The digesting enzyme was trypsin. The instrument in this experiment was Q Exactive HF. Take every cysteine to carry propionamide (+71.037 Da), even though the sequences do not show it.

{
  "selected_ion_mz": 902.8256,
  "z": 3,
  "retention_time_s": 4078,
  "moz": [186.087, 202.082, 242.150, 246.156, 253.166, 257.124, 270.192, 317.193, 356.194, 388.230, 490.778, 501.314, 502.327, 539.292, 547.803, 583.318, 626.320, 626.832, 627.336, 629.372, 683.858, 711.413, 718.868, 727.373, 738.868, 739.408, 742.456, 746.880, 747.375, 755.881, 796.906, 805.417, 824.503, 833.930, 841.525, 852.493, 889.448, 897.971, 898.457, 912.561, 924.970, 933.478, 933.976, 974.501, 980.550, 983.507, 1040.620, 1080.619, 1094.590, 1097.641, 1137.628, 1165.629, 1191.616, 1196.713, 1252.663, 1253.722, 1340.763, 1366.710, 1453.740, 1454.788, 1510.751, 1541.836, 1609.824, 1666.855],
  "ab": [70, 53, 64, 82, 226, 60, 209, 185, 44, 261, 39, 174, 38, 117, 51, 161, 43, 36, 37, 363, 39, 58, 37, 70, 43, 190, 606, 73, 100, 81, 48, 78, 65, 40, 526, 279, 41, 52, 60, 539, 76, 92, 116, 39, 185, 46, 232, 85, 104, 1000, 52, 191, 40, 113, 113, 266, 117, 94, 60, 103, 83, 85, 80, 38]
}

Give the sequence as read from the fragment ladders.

Precursor: m/z 902.8256; charge: 3+; neutral mass: 2705.455 Da.

y ladder, starting at 19.018 for water plus a proton, read from the C-terminus:
y2 246.156: +227.138 = a gap that may be A + R, or L/I + N, or Q + V (this step gives no order)
y3 317.193: +71.037 = A
y4 388.230: +71.037 = A
y5 501.314: +113.084 = L/I
y6 629.372: +128.058 = Q
y7 742.456: +113.084 = L/I
y8 841.525: +99.069 = V
y9 912.561: +71.036 = A
y10 1040.620: +128.059 = Q
y11 1097.641: +57.021 = G
y12 1196.713: +99.072 = V
y13 1253.722: +57.009 = G
y14 1340.763: +87.041 = S
y16 1541.836: +201.073 = a gap that may be N + S (this step gives no order)
What is left from the last y ion to MH+: 1164.63 = an unread stretch

Take a proton (1.007) as the start and read the b series from the N-terminus:
b2 270.192: +269.185 = a gap that may be L/I + R (this step gives no order)
b? 539.292: +269.100 = an unread stretch
b? 626.320: +87.028 = S
b? 739.408: +113.088 = L/I
b? 852.493: +113.085 = L/I
b? 980.550: +128.057 = Q
b? 1094.590: +114.040 = N
b? 1165.629: +71.039 = A
b? 1252.663: +87.034 = S
b? 1366.710: +114.047 = N
b? 1453.740: +87.030 = S
b? 1510.751: +57.011 = G
b? 1609.824: +99.073 = V
b? 1666.855: +57.031 = G

What the steps support is <269.185><269.100>SLLQNASNSGVGQAVLQLAA<227.138>; they leave the rest open. Read L as L or I.

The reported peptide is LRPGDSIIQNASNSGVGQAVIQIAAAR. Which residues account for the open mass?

LR accounts for the 269.185 gap (calc. 269.185).
PGD accounts for the 269.100 gap (calc. 269.101).
AR accounts for the 227.138 gap (calc. 227.138).
The whole peptide comes to 2705.457 Da, against 2705.455 measured.

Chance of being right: 0.99
Peak identities: 1097.641 [y11], 742.456 [y7], 912.561 [y9], 841.525 [y8], 629.372 [y6], 852.493 [b8], 1253.722 [y13], 388.230 [y4], 1040.620 [y10], 253.166 [b2-NH3], 270.192 [b2], 1165.629 [b11], 739.408 [b7], 317.193 [y3], 980.550 [b9], 501.314 [y5], 583.318 [b11(2+)], 1340.763 [y14], 539.292 [b5], 933.976 [b19(2+) 13C], 1196.713 [y12], 1252.663 [b12], 1094.590 [b10], 747.375 [b15-NH3(2+)], 1366.710 [b13], 933.478 [b19(2+)], 1080.619 [y11-NH3], 1541.836 [y16], 1510.751 [b15], 246.156 [y2], 755.881 [b15(2+)], 1609.824 [b16], 805.417 [b16(2+)], 924.970 [b19-NH3(2+)], 746.880 [b15-H2O(2+)], 186.087 [int(NA)], 727.373 [b14(2+)], 824.503 [y8-NH3], 242.150 [int(IQ)], 257.124 [int(GQA)], 1453.740 [b14], 711.413 [a7], 202.082 [int(SN)], 547.803 [b10(2+)], 796.906 [b16-NH3(2+)], 356.194 [int(IQN)], 626.320 [b6], 889.448 [b18-NH3(2+)], 833.930 [b17(2+)], 974.501 [b20-NH3(2+)], 683.858 [b13(2+)], 490.778 [b9(2+)], 1666.855 [b17], 627.336 [b12(2+) 13C], 718.868 [b14-NH3(2+)], 626.832 [b12(2+)]